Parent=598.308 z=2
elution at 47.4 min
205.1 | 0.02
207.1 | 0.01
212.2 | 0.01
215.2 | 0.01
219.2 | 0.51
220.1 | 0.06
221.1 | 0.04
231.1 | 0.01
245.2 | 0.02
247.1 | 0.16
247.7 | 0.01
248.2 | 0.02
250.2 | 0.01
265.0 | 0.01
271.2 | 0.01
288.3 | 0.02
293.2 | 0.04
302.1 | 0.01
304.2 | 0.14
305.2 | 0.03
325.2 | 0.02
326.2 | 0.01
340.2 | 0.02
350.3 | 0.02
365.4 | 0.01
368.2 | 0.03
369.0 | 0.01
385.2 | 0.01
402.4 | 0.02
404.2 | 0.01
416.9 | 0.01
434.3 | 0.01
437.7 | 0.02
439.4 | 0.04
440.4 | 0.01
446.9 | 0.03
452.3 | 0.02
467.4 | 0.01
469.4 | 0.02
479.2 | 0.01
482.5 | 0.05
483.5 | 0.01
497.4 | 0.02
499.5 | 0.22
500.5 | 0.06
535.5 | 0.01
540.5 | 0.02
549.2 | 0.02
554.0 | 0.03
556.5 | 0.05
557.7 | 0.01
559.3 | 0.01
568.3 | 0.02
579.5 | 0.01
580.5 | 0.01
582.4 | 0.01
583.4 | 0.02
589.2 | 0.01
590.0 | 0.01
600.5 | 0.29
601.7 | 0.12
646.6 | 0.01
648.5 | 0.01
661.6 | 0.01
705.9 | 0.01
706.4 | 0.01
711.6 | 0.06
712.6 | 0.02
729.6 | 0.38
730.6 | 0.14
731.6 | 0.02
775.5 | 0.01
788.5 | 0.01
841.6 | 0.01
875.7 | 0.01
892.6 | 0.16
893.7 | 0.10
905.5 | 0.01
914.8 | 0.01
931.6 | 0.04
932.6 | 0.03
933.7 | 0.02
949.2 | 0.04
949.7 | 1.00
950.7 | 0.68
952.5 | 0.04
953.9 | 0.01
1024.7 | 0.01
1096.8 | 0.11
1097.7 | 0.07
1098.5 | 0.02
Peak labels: y4 at 499.5, y5 +T at 600.5, y6 +E at 729.6, y7 +Y at 892.6, y7 2+ at 446.9, y8 +G at 949.7, y9 +F at 1096.8, y9 2+ at 549.2, b2 +VF at 247.1, b3 +G at 304.2, y4-NH3 at 482.5, y6-H2O at 711.6, y8-H2O at 931.6, a2 at 219.2, a4 at 439.4, y4-NH3 isotope at 483.5, y4 isotope at 500.5, y5 isotope at 601.7, y6-H2O isotope at 712.6, y6 isotope at 730.6, y7 isotope at 893.7, y8 isotope at 950.7, y9 isotope at 1097.7
Putative IDs:
- VFGYETPNLR 99%
Share of listed intensity explained: 79%; Bonds covered: 6 of 9; Measured neutral mass: 1194.601 Da; Termini: one end was not made by the enzyme

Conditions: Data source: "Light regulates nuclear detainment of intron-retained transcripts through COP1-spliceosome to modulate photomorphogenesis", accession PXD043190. Sample from Arabidopsis thaliana. Sample conditions: genotype: DCS4 overexpression (Flag tag); treatment: immunoprecipitation bait DCS4 (Flag tag). The digestion used trypsin. Acquired on Orbitrap Fusion with HCD. The fragment scans are low resolution (about ±0.5 m/z).